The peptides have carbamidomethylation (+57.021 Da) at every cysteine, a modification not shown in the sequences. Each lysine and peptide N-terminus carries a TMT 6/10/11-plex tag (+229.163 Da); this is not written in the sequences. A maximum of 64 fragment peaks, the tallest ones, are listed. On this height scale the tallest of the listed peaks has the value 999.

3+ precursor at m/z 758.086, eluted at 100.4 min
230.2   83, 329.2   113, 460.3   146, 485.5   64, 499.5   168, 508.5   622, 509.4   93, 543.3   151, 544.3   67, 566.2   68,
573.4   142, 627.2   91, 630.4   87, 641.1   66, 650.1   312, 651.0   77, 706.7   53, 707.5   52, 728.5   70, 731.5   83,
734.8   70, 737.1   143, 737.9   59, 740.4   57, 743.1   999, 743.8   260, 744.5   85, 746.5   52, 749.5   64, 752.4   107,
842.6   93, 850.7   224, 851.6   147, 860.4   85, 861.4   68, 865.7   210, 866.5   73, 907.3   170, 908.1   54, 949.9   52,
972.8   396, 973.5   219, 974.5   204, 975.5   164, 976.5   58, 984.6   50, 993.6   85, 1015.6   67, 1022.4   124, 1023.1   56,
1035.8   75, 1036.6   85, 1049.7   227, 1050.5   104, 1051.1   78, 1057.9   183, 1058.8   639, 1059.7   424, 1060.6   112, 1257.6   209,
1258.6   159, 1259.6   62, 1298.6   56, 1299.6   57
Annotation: y5 at 543.3, y7 at 1015.6, y7^2 at 508.5, y10 at 1298.6, y10^2 at 650.1, y14^2 at 850.7, y15^2 at 907.3, y16^2 at 972.8, b1 at 329.2, b2 at 460.3, b3 at 573.4, b4 at 630.4, b6 at 860.4, b10 at 1257.6, b12^2 at 865.7, b16^2 at 1049.7, prec-18^3 at 752.4, y5 isotope at 544.3, b10 isotope at 1258.6, y10 isotope at 1299.6
Possible sequences:
- VMLGETNPADS[Formyl]KPGTIR, 85%
- other, 15%
Chemical formula: C92[13C]8H168N24[15N]2O31S
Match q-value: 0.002
Observed mass: 2271.236 Da
Order not shown by the fragments: E5-T6, P8-D10, S11-K12, P13-I16

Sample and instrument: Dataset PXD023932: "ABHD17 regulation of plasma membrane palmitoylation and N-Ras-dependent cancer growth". Sample from Homo sapiens. Recorded for this sample: strain: OCI-AML3; material: cells. Proteins were subjected to digestion with trypsin. Fragmentation was done with CID. Fragment masses are of low resolution, good to about 0.5 m/z.